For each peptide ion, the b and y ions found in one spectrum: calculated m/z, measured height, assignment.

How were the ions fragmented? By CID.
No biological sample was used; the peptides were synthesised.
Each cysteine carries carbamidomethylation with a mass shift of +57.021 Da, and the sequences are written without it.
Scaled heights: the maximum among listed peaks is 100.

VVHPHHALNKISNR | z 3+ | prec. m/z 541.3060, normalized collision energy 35
336.2030	20 [b3]
354.1904	3 [b6^2]
366.2116	2 [y6^2]
376.1939	5 [y3]
389.7090	3 [b7^2]
422.7536	2 [y7^2]
446.2510	3 [b8^2]
458.2722	4 [y8^2]
489.2780	11 [y4]
503.2725	4 [b9^2]
526.8016	12 [y9^2]
567.3199	5 [b10^2]
570.3147	2 [b5]
595.3311	10 [y10^2]
617.3729	4 [y5]
623.8620	2 [b11^2]
643.8574	100 [y11^2]
707.3736	2 [b6]
712.3869	15 [y12^2]
731.4158	6 [y6]
761.9211	1 [y13^2]
778.4107	1 [b7]
844.4999	3 [y7]
891.4948	1 [b8]
915.5370	2 [y8]
1052.5959	3 [y9]
1189.6549	2 [y10]

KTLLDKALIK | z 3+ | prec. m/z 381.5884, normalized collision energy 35
147.1128	13 [y1]
286.7101	27 [y5^2]
373.2809	7 [y3]
444.3181	20 [y4]
457.3077	13 [y8^2]
498.8262	33 [b9^2]
507.8315	100 [y9^2]
571.3450	13 [b5]

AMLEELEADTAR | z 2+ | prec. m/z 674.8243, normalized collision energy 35
203.0849	6 [b2]
246.1561	7 [y2]
316.1689	10 [b3]
347.2037	22 [y3]
445.2115	16 [b4]
462.2307	61 [y4]
517.2435	2 [y9^2]
533.2678	86 [y5]
574.2542	100 [b5]
639.3057	7 [y11^2]
662.3104	96 [y6]
687.3382	30 [b6]
775.3945	74 [y7]
816.3808	47 [b7]
887.4179	44 [b8]
904.4371	67 [y8]
1002.4448	17 [b9]
1033.4796	49 [y9]
1103.4926	10 [b10]
1146.5637	27 [y10]
1174.5297	4 [b11]

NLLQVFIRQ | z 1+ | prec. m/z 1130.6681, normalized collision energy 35
341.2183	7 [b3]
416.2616	2 [y3]
469.2769	7 [b4]
563.3300	6 [y4]
568.3453	13 [b5]
662.3984	8 [y5]
715.4138	13 [b6]
790.4570	4 [y6]
828.4978	10 [b7]
903.5411	5 [y7]
984.5989	100 [b8]
1016.6251	5 [y8]

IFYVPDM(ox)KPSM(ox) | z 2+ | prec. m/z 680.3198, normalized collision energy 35
261.1598	10 [b2]
350.1380	1 [y3]
419.1777	13 [y7^2]
424.2231	40 [b3]
468.7119	3 [y8^2]
478.2330	2 [y4]
523.2915	26 [b4]
550.2436	12 [y9^2]
597.7968	2 [b10^2]
623.7778	2 [y10^2]
625.2684	4 [y5]
740.2953	2 [y6]
837.3481	100 [y7]
936.4165	14 [y8]
1099.4799	7 [y9]

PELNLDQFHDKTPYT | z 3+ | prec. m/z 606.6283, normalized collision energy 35
227.1026	7 [b2]
283.1288	1 [y2]
340.1867	3 [b3]
362.6792	3 [y6^2]
380.1816	6 [y3]
431.2087	4 [y7^2]
454.2296	3 [b4]
481.2293	2 [y4]
504.7429	2 [y8^2]
547.7669	10 [b9^2]
567.3137	100 [b5]
568.7722	3 [y9^2]
626.2856	3 [y10^2]
669.3279	3 [b11^2]
682.3406	10 [b6]
719.8517	8 [b12^2]
724.3512	4 [y6]
739.8492	11 [y12^2]
768.3781	3 [b13^2]
796.3912	50 [y13^2]
810.3992	3 [b7]
849.9097	100 [b14^2]
861.4101	14 [y7]
957.4677	1 [b8]
1094.5265	3 [b9]

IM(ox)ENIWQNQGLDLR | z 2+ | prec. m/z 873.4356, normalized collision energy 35
261.1267	2 [b2]
288.2030	18 [y2]
390.1693	4 [b3]
403.2299	15 [y3]
504.2122	13 [b4]
516.3140	4 [y4]
573.3355	31 [y5]
617.2963	27 [b5]
701.3940	14 [y6]
743.3759	5 [y12^2]
803.3756	15 [b6]
815.4370	45 [y7]
816.8936	16 [y13^2]
931.4342	16 [b7]
943.4955	42 [y8]
1045.4772	7 [b8]
1129.5748	100 [y9]
1173.5358	14 [b9]
1230.5571	3 [b10]
1242.6589	11 [y10]
1343.6412	12 [b11]
1356.7019	9 [y11]
1458.6682	13 [b12]
1485.7445	17 [y12]
1571.7522	6 [b13]

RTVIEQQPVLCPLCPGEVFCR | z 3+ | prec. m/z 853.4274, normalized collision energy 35
258.1561	3 [b2]
335.1496	4 [y2]
357.2245	6 [b3]
364.2085	1 [b6^2]
384.1789	1 [y6^2]
428.2378	6 [b7^2]
432.7053	12 [y7^2]
470.3085	8 [b4]
476.7642	7 [b8^2]
482.2180	18 [y3]
512.7206	20 [y8^2]
526.2984	18 [b9^2]
569.2626	3 [y9^2]
581.2864	16 [y4]
582.8404	19 [b10^2]
599.3511	11 [b5]
617.7890	46 [y10^2]
662.8557	54 [b11^2]
697.8043	46 [y11^2]
710.3290	7 [y5]
711.3821	14 [b12^2]
727.4097	16 [b6]
754.3464	22 [y12^2]
767.3505	28 [y6]
803.8806	4 [y13^2]
847.9395	2 [b14^2]
864.4033	100 [y7]
896.4658	7 [b15^2]
916.4362	7 [y15^2]
924.9766	5 [b16^2]
952.5211	6 [b8]
989.4979	17 [b17^2]
1024.4338	37 [y8]
1039.0321	18 [b18^2]
1044.9868	7 [y17^2]
1051.5895	25 [b9]
1112.5663	7 [b19^2]
1137.5179	10 [y9]
1151.0631	2 [y19^2]
1164.6736	34 [b10]
1192.5817	2 [b20^2]
1201.5869	1 [y20^2]
1234.5707	71 [y10]
1324.7042	28 [b11]
1394.6013	21 [y11]
1507.6854	5 [y12]
1534.8411	5 [b13]
1694.8717	3 [b14]
1703.8066	1 [y14]

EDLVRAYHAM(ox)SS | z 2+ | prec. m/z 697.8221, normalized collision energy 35
245.0768	3 [b2]
340.1173	7 [y3]
356.1420	2 [y6^2]
358.1609	2 [b3]
411.1544	8 [y4]
457.2293	2 [b4]
469.7111	4 [y8^2]
492.7485	16 [b8^2]
519.2453	10 [y9^2]
528.2671	39 [b9^2]
548.2133	28 [y5]
575.7873	40 [y10^2]
601.7848	100 [b10^2]
613.3304	19 [b5]
633.3008	12 [y11^2]
645.3008	44 [b11^2]
684.3675	6 [b6]
711.2767	4 [y6]
782.3138	7 [y7]
847.4308	38 [b7]
938.4149	16 [y8]
984.4897	45 [b8]
1037.4833	7 [y9]
1055.5269	28 [b9]
1150.5674	2 [y10]